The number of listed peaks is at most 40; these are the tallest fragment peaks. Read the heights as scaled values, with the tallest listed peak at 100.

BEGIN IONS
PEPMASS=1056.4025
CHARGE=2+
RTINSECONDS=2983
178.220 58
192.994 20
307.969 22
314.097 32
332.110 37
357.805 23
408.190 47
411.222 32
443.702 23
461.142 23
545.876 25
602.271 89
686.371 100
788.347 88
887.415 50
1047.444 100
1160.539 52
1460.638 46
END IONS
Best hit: DSEC[+57.0215]C[+57.0215]GDQLC[+57.0215]VWGHC[+57.0215]TK
Confidence in the match: 99%
Mods: carbamidomethylation on C4, carbamidomethylation on C5, carbamidomethylation on C10 and carbamidomethylation on C15
Explained intensity: 65%
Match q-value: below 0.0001
Taxon: Homo sapiens
Precursor neutral mass: 2110.790 Da
Order not shown by the fragments: D1-E3, G6-Q8, G13-H14, C15-K17
Peak identities: 408.190 y3, 602.271 y5, 788.347 y6, 887.415 y7, 1047.444 y8, 1160.539 y9, 1460.638 y12, 332.110 b3, 314.097 b3-H2O, 461.142 C[+57.0215]GDQ internal

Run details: Taxon: Homo sapiens. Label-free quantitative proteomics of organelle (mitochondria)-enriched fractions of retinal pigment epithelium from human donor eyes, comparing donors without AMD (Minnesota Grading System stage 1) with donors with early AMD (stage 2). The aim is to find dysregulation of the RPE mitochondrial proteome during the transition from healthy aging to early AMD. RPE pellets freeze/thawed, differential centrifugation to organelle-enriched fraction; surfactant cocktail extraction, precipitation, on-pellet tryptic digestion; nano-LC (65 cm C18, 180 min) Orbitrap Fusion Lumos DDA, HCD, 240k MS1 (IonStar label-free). Sample conditions: material: retinal pigment epithelium, organelle-enriched fraction; clinical group: early AMD (Minnesota Grading System stage 2). Proteins were digested with trypsin. Which instrument? Orbitrap Fusion Lumos.